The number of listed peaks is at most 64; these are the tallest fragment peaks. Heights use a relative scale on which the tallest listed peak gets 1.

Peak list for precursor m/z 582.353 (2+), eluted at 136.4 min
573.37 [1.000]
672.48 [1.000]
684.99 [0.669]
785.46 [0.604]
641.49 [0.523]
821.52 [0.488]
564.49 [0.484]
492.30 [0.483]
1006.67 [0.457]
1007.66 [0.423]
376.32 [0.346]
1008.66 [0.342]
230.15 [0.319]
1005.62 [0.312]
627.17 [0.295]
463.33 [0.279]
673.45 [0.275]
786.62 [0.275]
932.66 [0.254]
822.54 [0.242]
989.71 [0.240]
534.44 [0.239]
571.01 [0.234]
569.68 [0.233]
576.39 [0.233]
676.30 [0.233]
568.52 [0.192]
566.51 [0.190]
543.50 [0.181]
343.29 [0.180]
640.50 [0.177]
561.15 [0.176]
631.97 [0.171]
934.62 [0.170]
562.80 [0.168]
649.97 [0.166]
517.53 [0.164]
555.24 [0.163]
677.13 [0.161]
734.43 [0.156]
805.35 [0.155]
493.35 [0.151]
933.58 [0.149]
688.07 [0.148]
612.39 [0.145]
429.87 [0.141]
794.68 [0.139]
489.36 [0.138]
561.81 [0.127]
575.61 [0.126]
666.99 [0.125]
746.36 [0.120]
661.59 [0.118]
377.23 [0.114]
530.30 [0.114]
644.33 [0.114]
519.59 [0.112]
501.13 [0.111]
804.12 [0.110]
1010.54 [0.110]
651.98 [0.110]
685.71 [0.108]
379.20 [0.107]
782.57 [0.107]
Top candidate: [TMT6plex]-LSLELFGR
Estimated probability: 99%
Modifications: a TMT 6/10/11-plex tag on the N-terminus | Elemental formula: C51[13C]4H91N12[15N]O14 | Calculated monoisotopic mass: 1162.6913 Da | Bond coverage: 7 of 7 | Species: Homo sapiens | Measured neutral mass: 1162.691 Da
Ion assignments: 379.20 -> y3 | 492.30 -> y4 | 734.43 -> y6 | 821.52 -> y7 | 343.29 -> b1 | 543.50 -> b3 | 672.48 -> b4 | 785.46 -> b5 | 932.66 -> b6 | 989.71 -> b7 | 573.37 -> precursor-H2O^2 | 493.35 -> y4 isotope | 673.45 -> b4 isotope | 786.62 -> b5 isotope | 822.54 -> y7 isotope | 933.58 -> b6 isotope

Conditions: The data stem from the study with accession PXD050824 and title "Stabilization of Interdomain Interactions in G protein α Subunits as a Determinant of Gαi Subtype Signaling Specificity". Sample organism: Homo sapiens. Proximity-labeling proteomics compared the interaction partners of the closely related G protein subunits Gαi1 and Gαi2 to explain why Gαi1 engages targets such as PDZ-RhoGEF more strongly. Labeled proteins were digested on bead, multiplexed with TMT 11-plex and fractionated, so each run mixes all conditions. Proteins were proteolysed with trypsin. Instrument = Orbitrap Fusion; fragmentation = CID. Fragment masses are of low resolution, good to about 0.5 m/z.